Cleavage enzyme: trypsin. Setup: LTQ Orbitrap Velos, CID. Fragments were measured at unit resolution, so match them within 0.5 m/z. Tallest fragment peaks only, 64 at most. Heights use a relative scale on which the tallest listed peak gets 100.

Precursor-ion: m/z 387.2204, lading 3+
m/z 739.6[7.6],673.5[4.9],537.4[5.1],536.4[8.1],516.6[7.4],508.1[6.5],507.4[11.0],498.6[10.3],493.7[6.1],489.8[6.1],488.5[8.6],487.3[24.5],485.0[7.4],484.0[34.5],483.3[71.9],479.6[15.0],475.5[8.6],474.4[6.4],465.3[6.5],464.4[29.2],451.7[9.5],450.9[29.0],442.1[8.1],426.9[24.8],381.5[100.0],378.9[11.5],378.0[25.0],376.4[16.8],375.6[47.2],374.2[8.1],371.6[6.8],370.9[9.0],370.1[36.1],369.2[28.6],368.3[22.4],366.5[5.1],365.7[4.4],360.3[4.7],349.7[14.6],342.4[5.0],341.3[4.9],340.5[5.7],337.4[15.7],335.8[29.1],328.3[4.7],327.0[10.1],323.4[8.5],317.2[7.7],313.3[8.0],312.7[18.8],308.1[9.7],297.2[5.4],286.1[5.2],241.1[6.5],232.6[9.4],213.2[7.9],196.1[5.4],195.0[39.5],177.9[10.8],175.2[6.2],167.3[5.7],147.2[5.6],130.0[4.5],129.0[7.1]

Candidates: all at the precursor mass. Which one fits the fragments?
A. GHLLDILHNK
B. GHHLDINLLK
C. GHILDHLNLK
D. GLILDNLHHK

GHILDHLNLK, listed as C. Matching b and y ions: 11 for A, 8 for B, 15 for C and 3 for D.

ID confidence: secure
Ions assigned: parent-H2O³⁺ 381.5, y8²⁺ 483.3, b2 195.0, y6²⁺ 370.1, b8²⁺ 450.9, y7²⁺ 426.9, y4 487.3, y5²⁺ 312.7, b6²⁺ 337.4, b9²⁺ 507.4, b3 308.1, y4 13C 488.5, b5 536.4, y3 374.2, y1 147.2, b6 673.5